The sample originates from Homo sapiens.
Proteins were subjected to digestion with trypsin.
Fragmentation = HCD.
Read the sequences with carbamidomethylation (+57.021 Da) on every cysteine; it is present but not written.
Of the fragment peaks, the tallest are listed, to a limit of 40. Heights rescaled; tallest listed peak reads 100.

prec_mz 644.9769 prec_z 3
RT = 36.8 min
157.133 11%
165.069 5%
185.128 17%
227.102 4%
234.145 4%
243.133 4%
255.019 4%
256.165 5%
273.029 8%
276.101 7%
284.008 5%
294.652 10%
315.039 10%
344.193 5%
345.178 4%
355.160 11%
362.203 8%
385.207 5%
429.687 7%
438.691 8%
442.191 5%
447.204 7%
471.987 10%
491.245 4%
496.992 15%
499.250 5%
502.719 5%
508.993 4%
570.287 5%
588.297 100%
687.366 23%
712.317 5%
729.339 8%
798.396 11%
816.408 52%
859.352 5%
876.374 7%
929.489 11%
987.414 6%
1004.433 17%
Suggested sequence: LAAENTEM[Oxidation]QIEVPEQSK, probability 0.99
Modified residues: oxidation on M8 | Chemical formula: C80H133N21O32S | Monoisotopic mass: 1931.9146 Da | Matched intensity: 80% | Source protein: Sorting nexin-31 (SNX31, Q8N9S9) | Position in protein: 383-399 | Residues whose order the peaks leave open: L1-A2, T6-E7, S16-K17
Peak annotations: 157.133 = a(2), 185.128 = b(2), 227.102 = internal-PE, 234.145 = y(2), 243.133 = internal-IE, 256.165 = b(3), 276.101 = internal-M[Oxidation]Q, 294.652 = y(5)++, 344.193 = y(3)-H2O, 345.178 = y(3)-NH3, 355.160 = internal-PEQ, 362.203 = y(3), 385.207 = b(4), 442.191 = internal-PEQS, 491.245 = y(4), 499.250 = b(5), 570.287 = y(5)-H2O, 588.297 = y(5), 687.366 = y(6), 712.317 = b(7)-NH3, 729.339 = b(7), 798.396 = y(7)-H2O, 816.408 = y(7), 859.352 = b(8)-NH3, 876.374 = b(8), 929.489 = y(8), 987.414 = b(9)-NH3, 1004.433 = b(9)